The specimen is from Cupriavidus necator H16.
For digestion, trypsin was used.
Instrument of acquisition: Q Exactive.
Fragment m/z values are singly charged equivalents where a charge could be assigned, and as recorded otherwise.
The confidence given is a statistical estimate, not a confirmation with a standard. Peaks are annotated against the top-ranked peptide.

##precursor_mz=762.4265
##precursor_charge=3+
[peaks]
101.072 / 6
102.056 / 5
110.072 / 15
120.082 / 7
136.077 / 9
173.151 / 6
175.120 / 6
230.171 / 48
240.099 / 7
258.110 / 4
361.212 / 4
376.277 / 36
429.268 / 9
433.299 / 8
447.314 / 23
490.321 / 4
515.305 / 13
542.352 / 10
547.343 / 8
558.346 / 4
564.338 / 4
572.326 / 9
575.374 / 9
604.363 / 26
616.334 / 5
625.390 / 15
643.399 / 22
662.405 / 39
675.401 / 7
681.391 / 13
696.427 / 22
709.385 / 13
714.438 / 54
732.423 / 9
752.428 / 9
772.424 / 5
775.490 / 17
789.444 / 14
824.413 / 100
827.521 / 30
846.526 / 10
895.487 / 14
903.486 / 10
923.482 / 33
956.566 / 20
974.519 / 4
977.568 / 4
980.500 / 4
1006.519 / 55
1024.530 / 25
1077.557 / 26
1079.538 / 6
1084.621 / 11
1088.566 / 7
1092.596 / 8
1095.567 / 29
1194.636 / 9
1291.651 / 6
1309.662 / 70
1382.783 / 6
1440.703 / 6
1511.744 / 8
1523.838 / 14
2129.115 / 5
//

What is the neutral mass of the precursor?
Evaluating 3 × (m/z − 1.00728) gives 2284.258 Da.

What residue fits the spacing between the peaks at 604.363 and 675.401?
The observed gap, 71.038, agrees with the residue mass of alanine (A), 71.037.

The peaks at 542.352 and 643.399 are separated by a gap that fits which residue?
The residue mass of threonine (T) is 101.048, which matches the gap of 101.047.

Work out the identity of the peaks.
immonium Q = 101.072 | immonium E = 102.056 | intact tag = 230.171 | y_1 = 376.277 | b_3 = 429.268 | y_2 = 490.321 | b_4 = 542.352 | y_3 = 547.343 | y_4 = 604.363 | b_5-H2O = 625.390 | b_5 = 643.399 | y_5 = 675.401 | b_6-H2O = 696.427 | b_6 = 714.438 | y_6 = 732.423 | y_7-NH3 = 772.424 | y_7 = 789.444 | b_7 = 827.521 | y_8 = 903.486 | b_8 = 956.566 | y_9 = 974.519 | b_9 = 1084.621 | y_10 = 1088.566 | b_12 = 1382.783

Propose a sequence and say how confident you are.
1) (tmt)-AGALTAIEQLNANGGAGGNK(tmt): 99%

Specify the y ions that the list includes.
y1, y2, y3, y4, y5, y6, y7, y8, y9 and y10.

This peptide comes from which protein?
ABC-type transporter, periplasmic component: HAAT family (livK1, Q0K8G3), residues 48 to 67.

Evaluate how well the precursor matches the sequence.
m/z calculated: 762.4253. Resulting error: +1.6 ppm.